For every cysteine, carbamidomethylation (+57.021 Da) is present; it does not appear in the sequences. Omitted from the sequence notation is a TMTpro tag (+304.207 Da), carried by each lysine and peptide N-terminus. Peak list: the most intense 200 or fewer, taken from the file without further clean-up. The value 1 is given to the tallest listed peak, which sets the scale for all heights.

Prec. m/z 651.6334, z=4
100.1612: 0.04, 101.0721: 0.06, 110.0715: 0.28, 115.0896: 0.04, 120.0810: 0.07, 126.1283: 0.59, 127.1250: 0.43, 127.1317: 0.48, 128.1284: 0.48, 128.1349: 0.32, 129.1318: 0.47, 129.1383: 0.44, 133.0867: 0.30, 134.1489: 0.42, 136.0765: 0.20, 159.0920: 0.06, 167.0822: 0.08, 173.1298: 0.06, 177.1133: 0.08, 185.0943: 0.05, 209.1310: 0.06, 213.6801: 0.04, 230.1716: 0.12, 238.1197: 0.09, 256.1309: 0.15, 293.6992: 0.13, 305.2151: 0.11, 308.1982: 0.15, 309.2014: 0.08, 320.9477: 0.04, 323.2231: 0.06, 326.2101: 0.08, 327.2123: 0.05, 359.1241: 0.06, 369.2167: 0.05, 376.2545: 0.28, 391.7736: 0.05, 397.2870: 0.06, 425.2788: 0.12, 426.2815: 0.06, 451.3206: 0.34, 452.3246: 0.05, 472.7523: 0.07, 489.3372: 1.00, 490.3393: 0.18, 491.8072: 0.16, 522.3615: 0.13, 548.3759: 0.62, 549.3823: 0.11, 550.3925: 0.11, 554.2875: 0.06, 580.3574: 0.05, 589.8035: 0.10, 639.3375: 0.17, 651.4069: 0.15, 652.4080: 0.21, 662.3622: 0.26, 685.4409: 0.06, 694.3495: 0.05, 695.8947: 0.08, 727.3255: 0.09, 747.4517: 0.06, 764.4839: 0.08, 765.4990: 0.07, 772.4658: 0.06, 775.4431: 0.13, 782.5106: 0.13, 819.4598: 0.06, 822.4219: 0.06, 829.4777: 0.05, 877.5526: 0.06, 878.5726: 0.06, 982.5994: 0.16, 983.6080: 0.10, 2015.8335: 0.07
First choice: ALPPVPSAIQDDIPLSHPK, 0.99
Elemental formula: C107[13C]14H197N25[15N]4O33; Monoisotopic mass: 2602.4980 Da; Error: +2.5 ppm; Precursor neutral mass: 2602.504 Da; Residues the ladder does not order: P3-V5, P6-S7, A8-I13, P14-L15
Identified fragments: 101.0721: Imm-Q, 110.0715: Imm-H, 126.1283: reporter ion, 127.1250: reporter ion, 127.1317: reporter ion, 128.1284: reporter ion, 128.1349: reporter ion, 129.1318: reporter ion, 129.1383: reporter ion, 134.1489: reporter ion, 167.0822: PS-H2O internal, 185.0943: PS internal, 238.1197: PSA-H2O internal, 256.1309: PSA internal, 305.2151: tag ion, 308.1982: LPP internal, 369.2167: PSAI internal, 376.2545: b1, 451.3206: y1, 452.3246: y1 13C, 489.3372: b2, 490.3393: b2 13C, 491.8072: y6++, 548.3759: y2, 549.3823: y2 13C, 685.4409: y3, 772.4658: y4, 775.4431: y11-NH3++, 782.5106: b5, 819.4598: y12++, 982.5994: y6, 983.6080: y6 13C

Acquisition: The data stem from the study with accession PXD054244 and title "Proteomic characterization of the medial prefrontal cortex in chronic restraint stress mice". The sample under study is from Mus musculus. The sample: material: medial prefrontal cortex. Digestion: trypsin. Instrument: Orbitrap Fusion Lumos.